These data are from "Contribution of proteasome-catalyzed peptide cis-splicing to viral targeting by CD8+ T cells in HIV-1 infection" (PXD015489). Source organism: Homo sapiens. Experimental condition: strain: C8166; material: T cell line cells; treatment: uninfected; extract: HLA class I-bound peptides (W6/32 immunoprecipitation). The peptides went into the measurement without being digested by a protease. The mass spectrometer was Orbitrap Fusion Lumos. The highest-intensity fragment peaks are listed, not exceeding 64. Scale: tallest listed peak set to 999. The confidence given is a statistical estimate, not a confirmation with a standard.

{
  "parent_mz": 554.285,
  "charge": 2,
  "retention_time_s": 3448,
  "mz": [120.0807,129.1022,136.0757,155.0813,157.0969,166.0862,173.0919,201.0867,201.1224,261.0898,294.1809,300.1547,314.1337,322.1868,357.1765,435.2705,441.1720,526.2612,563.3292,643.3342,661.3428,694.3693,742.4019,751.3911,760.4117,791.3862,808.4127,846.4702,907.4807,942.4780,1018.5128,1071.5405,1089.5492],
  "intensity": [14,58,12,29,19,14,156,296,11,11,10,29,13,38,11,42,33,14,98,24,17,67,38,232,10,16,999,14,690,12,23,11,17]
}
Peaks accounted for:
808.4127,y(7)
907.4807,y(8)
201.0867,b(2)
751.3911,y(6)
173.0919,a(2)
563.3292,y(4)
694.3693,y(5)
129.1022,int VG-CO
435.2705,y(3)
322.1868,y(2)
300.1547,b(3)
1018.5128,y(9)-H2O
157.0969,int VG
791.3862,y(7)-NH3
120.0807,imm(F)
166.0862,y(1)
942.4780,b(9)
357.1765,b(4)
Top hit: AEVGGMQLRF [0.99]
Modifications: none
Molecular formula: C48H78N14O14S
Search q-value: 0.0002
Protein: Deoxyuridine 5'-triphosphate nucleotidohydrolase, mitochondrial (DUT, P33316)
Organism: Homo sapiens
Order taken from the database: A1-E2